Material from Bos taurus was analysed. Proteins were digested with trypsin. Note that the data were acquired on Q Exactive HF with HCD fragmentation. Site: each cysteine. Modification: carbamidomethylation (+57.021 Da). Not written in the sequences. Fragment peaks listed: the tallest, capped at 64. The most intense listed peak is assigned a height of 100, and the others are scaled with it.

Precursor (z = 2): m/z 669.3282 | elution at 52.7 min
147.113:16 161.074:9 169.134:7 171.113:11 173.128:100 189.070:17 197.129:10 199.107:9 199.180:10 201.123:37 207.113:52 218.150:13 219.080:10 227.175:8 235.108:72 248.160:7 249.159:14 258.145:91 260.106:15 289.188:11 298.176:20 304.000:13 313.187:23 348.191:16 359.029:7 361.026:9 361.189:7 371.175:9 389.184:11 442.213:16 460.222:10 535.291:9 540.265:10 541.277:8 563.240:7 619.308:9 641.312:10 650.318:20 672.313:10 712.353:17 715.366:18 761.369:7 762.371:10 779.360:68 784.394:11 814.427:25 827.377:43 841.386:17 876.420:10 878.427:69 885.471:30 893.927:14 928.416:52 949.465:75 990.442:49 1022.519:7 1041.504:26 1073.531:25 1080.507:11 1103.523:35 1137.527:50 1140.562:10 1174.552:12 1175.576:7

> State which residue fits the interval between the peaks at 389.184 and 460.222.
Observed 71.038, residue mass 71.037, matched to alanine (A).

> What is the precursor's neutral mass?
Result 1336.642 Da; calc: (m/z − 1.00728) × 2.

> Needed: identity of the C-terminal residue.
Lysine [K].

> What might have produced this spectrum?
SLGMAVEDM[Oxidation]VAAK (0.99)

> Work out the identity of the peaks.
147.113 y1+ | 218.150 y2+ | 289.188 y3+ | 535.291 y5+ | 650.318 y6+ | 779.360 y7+ | 878.427 y8+ | 949.465 y9+ | 1080.507 y10+ | 1137.527 y11+ | 201.123 b2+ | 258.145 b3+ | 389.184 b4+ | 460.222 b5+ | 715.366 y7-CH4SO+ | 814.427 y8-CH4SO+ | 885.471 y9-CH4SO+ | 1073.531 y11-CH4SO+ | 371.175 b4-H2O+ | 442.213 b5-H2O+ | 541.277 b6-H2O+ | 173.128 a2+ | 361.189 a4+ | 161.074 int GM-CO | 171.113 int LG | 189.070 int GM | 260.106 int GMA
Likely also present: YALYDATYETK, charge 2, m/z 669.31; its peaks: 235.108 b2+ | 248.160 y2+ | 348.191 b3+ | 540.265 y4+ | 641.312 y5+ | 712.353 y6+ | 827.377 y7+ | 990.442 y8+ | 1103.523 y9+